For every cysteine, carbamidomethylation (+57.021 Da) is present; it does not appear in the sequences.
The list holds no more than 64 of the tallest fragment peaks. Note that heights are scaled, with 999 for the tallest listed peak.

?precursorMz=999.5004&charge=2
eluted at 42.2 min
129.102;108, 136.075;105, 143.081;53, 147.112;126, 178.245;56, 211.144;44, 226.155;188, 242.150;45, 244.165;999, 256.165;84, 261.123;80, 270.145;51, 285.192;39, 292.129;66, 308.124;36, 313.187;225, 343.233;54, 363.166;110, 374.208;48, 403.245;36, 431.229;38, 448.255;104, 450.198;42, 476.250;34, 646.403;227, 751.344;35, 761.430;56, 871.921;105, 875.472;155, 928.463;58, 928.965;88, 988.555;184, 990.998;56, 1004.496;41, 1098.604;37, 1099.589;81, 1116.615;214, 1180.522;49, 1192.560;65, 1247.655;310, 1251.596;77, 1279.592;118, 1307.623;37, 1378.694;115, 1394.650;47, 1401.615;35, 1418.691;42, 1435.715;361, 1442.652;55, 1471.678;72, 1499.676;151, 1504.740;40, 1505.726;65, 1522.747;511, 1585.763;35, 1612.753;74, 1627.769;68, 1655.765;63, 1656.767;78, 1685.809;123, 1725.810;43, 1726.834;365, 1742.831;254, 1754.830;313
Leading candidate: AAIGYSGMMQLNDRFVPK [99%]
Mods: none
Explained intensity: 81%
Cleavages seen: 15 of 17
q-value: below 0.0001
Stretches of unproven order: R14-F15
Peak identities:
- y1, 147.112
- y2, 244.165
- y3, 343.233
- y5, 646.403
- y6, 761.430
- y7, 875.472
- y8, 988.555
- y9, 1116.615
- y10, 1247.655
- y11, 1378.694
- y12, 1435.715
- y13, 1522.747
- y14, 1685.809
- y15, 1742.831
- y15(2+), 871.921
- y16(2+), 928.463
- b2, 143.081
- b3, 256.165
- b4, 313.187
- b5, 476.250
- b8, 751.344
- b15, 1655.765
- b16, 1754.830
- y1-18, 129.102
- y2-18, 226.155
- y9-18, 1098.604
- y9-17, 1099.589
- y12-17, 1418.691
- y13-18, 1504.740
- y13-17, 1505.726
- y15-17, 1725.810
- a4, 285.192
- a5, 448.255
- a15, 1627.769
- a16, 1726.834
- internal QL, 242.150
- internal GYS, 308.124
- internal RFV, 403.245
- immonium Y, 136.075
- y16(2+) 13C, 928.965
- b15 13C, 1656.767

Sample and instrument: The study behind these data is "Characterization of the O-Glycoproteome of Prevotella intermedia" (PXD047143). Taxonomy: Prevotella intermedia ATCC 25611 = DSM 20706. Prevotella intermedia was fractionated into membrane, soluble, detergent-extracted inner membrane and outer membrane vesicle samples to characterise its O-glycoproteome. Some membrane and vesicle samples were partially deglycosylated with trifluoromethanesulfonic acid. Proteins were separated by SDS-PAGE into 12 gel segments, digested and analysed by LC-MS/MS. Conditions of this sample: strain: ATCC 25611. enzyme=trypsin. MS/MS acquired on Orbitrap Fusion Lumos.